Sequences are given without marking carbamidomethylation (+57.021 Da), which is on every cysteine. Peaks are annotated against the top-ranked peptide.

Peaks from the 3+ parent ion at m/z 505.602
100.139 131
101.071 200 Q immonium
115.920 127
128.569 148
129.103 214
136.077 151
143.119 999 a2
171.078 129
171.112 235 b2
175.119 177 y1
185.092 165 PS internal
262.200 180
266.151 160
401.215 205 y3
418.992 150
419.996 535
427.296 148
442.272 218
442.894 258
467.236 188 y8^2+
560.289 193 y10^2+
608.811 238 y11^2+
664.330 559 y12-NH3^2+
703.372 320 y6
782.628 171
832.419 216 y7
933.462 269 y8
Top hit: AVQPSVTESSKPER (confidence 0.99)
Elemental formula: C63H107N19O24; Explained intensity: 59%; Backbone bonds with an ion: 8 of 13; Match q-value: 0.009; Taxon: Caenorhabditis elegans; Neutral mass: 1513.784 Da; Stretches of unproven order: A1-V2, S5-V6, S9-K11, P12-E13

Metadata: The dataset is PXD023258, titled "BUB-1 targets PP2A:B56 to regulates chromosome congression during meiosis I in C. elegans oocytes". The biological source of the sample is Caenorhabditis elegans. Recorded for this sample: material: embryo extract; genotype: endogenous GFP-tagged BUB-1; treatment: GFP nanobody pull-down. The sample was digested using trypsin. Tandem mass spectra were obtained on Q Exactive Plus.